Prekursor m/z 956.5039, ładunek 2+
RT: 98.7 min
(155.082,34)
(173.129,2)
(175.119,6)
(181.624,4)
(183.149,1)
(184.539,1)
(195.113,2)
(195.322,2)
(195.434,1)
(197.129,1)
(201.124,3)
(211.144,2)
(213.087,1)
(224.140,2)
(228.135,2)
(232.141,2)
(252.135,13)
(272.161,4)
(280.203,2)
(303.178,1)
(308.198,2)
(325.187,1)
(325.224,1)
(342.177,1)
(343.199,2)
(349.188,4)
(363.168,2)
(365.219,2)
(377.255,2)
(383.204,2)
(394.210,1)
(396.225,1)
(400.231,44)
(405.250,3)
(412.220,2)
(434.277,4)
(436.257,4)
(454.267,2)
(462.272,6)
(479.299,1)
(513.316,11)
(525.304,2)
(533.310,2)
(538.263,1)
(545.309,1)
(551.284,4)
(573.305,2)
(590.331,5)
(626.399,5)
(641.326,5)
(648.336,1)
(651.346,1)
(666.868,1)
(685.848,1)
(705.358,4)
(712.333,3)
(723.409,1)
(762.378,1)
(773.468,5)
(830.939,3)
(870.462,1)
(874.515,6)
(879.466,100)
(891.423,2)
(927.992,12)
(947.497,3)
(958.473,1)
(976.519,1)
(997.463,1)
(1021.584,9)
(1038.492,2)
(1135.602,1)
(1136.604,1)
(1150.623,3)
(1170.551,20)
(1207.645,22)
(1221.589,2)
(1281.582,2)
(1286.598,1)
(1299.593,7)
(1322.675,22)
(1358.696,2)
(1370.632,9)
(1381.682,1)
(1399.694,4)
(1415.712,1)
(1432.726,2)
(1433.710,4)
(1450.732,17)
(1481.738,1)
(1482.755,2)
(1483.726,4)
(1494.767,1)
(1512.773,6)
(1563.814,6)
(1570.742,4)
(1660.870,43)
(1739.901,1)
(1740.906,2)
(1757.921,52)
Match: GPPPIQDGEFTFLLPAGR
Estimated confidence: very strong
Mods: none; Theoretical neutral mass: 1910.9890 Da; Matched intensity: 80%; Residues whose order the peaks leave open: none
Labelled peaks:
- 155.082: b2
- 175.119: y1
- 183.149: int PI-28
- 195.113: int PP
- 211.144: int PI
- 224.140: a3
- 232.141: y2
- 252.135: b3
- 303.178: y3
- 308.198: int PPI
- 349.188: b4
- 383.204: y4-17
- 400.231: y4
- 405.250: int PPPI
- 434.277: a5
- 436.257: int PPIQ
- 462.272: b5
- 513.316: y5
- 533.310: int PPPIQ
- 551.284: int PPIQD
- 573.305: b6-17
- 590.331: b6
- 626.399: y6
- 648.336: int PPPIQD
- 705.358: b7
- 762.378: b8
- 773.468: y7
- 830.939: y15^2
- 870.462: y16-18^2
- 874.515: y8
- 879.466: y16^2
- 891.423: b9
- 927.992: y17^2
- 947.497: parent-18^2
- 1021.584: y9
- 1038.492: b10
- 1150.623: y10
- 1207.645: y11
- 1286.598: b12
- 1322.675: y12
- 1381.682: b13-18
- 1399.694: b13
- 1432.726: y13-18
- 1433.710: y13-17
- 1450.732: y13
- 1494.767: b14-18
- 1512.773: b14
- 1563.814: y14
- 1660.870: y15
- 1739.901: y16-18
- 1740.906: y16-17
- 1757.921: y16

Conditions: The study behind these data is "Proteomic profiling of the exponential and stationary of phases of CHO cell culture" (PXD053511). Sample: Cricetulus griseus. A non-antibody-producing CHO-K1GS cell line was grown in shake flasks to compare the proteome of exponential and stationary growth phases. Cells were harvested at 96 h (exponential, n = 4 flasks) and at 168 h (stationary, n = 4 flasks) after seeding. Experimental condition: strain: CHO-K1GS (non-antibody producing); material: cell pellet; medium: CD FortiCHO with 4 mM L-glutamine; treatment: cycloheximide before harvest; dose: 100 µg/ml for 5 min; time: 96 h (exponential phase). Proteins were subjected to digestion with trypsin. Instrument = Orbitrap Eclipse; fragmentation = HCD.